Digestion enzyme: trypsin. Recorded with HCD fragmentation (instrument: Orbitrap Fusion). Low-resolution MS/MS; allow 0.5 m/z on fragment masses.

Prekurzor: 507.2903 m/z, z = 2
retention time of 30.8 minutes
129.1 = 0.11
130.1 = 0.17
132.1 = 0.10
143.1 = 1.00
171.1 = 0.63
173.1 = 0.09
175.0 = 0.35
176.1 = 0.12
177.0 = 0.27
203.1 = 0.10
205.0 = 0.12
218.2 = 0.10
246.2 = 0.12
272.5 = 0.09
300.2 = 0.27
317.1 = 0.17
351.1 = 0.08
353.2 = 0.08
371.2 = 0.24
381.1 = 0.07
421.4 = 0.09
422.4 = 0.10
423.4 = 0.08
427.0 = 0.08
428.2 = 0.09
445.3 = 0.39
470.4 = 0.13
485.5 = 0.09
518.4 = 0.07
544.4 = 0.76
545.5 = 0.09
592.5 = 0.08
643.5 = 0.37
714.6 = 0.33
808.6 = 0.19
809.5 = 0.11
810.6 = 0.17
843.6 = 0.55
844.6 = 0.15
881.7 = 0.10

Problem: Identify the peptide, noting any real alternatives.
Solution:
1. AVEAVVQAAR (near certain, 99%)

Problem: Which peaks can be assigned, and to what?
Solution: a(2) 143.1, b(2) 171.1, y(1) 175.0, y(2) 246.2, b(3) 300.2, y(3) 317.1, b(4)-H2O 353.2, b(4) 371.2, y(8)^2+ 422.4, y(4)-NH3 428.2, y(4) 445.3, b(5) 470.4, y(5) 544.4, y(5) iso1 545.5, y(6) 643.5, y(7) 714.6, y(8) 843.6, y(8) iso1 844.6

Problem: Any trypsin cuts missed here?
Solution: The peptide contains none.

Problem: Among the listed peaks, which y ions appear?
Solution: y1, y2, y3, y4, y5, y6, y7 and y8.